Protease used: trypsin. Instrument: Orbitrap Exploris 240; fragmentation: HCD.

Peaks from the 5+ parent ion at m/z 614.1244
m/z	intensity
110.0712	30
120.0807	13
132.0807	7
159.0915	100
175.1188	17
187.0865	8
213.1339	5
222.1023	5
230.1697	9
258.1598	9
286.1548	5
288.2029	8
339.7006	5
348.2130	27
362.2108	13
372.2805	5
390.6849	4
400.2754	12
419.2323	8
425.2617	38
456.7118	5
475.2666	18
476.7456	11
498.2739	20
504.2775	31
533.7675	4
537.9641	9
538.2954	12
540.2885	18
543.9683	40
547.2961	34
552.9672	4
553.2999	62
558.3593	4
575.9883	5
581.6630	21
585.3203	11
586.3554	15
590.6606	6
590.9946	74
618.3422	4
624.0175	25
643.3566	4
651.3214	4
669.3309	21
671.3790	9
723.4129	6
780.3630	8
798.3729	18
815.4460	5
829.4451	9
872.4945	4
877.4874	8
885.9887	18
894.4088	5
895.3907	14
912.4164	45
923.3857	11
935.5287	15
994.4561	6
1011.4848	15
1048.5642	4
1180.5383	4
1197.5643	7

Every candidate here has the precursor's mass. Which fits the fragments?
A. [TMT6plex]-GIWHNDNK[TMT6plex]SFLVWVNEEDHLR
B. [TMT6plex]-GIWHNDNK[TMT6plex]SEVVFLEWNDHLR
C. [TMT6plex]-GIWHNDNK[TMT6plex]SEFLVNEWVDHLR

[TMT6plex]-GIWHNDNK[TMT6plex]SFLVWVNEEDHLR, option A.

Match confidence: 99%
Peak labels: 175.1188 (y1), 288.2029 (y2), 425.2617 (y3), 213.1339 (y3(2+)), 540.2885 (y4), 669.3309 (y5), 798.3729 (y6), 912.4164 (y7), 456.7118 (y7(2+)), 1011.4848 (y8), 1197.5643 (y9), 400.2754 (b2), 586.3554 (b3), 723.4129 (b4), 362.2108 (b4(2+)), 419.2323 (b5(2+)), 476.7456 (b6(2+)), 533.7675 (b7(2+)), 475.2666 (b8(3+)), 504.2775 (b9(3+)), 829.4451 (b10(2+)), 553.2999 (b10(3+)), 885.9887 (b11(2+)), 590.9946 (b11(3+)), 935.5287 (b12(2+)), 624.0175 (b12(3+)), 651.3214 (y5-H2O), 780.3630 (y6-H2O), 390.6849 (y6-H2O(2+)), 894.4088 (y7-H2O), 895.3907 (y7-NH3), 994.4561 (y8-NH3), 1180.5383 (y9-NH3), 372.2805 (a2), 558.3593 (a3), 258.1598 (int VW-CO), 286.1548 (int VW), 110.0712 (imm. H), 120.0807 (imm. F), 159.0915 (imm. W), 230.1697 (intact tag)